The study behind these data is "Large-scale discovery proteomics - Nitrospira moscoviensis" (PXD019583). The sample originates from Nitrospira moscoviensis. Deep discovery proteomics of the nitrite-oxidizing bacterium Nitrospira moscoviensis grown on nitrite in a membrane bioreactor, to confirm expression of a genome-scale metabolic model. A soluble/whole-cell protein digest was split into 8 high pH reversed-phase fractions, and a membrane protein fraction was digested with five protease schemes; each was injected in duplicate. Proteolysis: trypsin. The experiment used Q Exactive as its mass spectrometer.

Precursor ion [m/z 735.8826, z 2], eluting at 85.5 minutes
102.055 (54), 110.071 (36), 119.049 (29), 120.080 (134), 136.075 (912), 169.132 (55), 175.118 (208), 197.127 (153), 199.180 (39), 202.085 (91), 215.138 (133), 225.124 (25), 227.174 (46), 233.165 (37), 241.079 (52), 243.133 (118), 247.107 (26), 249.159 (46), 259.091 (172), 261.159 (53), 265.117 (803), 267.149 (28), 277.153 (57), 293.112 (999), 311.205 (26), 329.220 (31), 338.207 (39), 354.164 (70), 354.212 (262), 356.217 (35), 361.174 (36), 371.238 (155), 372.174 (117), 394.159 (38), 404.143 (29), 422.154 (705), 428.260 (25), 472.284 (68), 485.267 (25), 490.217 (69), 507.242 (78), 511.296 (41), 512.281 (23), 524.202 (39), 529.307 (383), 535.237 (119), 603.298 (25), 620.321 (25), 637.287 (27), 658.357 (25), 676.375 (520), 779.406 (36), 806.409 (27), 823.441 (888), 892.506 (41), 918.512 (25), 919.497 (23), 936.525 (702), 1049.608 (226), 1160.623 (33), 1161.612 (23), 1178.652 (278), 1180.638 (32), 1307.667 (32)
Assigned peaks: 175.118 y_1 | 371.238 y_3 | 472.284 y_4 | 529.307 y_5 | 676.375 y_6 | 823.441 y_7 | 936.525 y_8 | 1049.608 y_9 | 1178.652 y_10 | 293.112 b_2 | 422.154 b_3 | 535.237 b_4 | 354.212 y_3-17 | 511.296 y_5-18 | 512.281 y_5-17 | 658.357 y_6-18 | 806.409 y_7-17 | 918.512 y_8-18 | 919.497 y_8-17 | 404.143 b_3-18 | 265.117 a_2 | 394.159 a_3 | 507.242 a_4 | 169.132 internal-PV-28 | 197.127 internal-PV | 199.180 internal-IL-28 | 215.138 internal-EI-28 | 225.124 internal-EI-18 | 227.174 internal-IL | 233.165 internal-LF-28 | 241.079 internal-EE-18 | 243.133 internal-EI | 259.091 internal-EE | 261.159 internal-LF | 338.207 internal-EIL-18 | 354.164 internal-EEI-18 | 356.217 internal-EIL | 372.174 internal-EEI | 102.055 imm(E) | 120.080 imm(F) | 136.075 imm(Y)
Potential peptides:
1) YEEILFFGTPVR | 0.99
Modifications: none
Theoretical neutral mass: 1469.7555 Da
Explained intensity: 91%
Bond coverage: 9 of 11
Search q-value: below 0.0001
Protein's organism: Nitrospira moscoviensis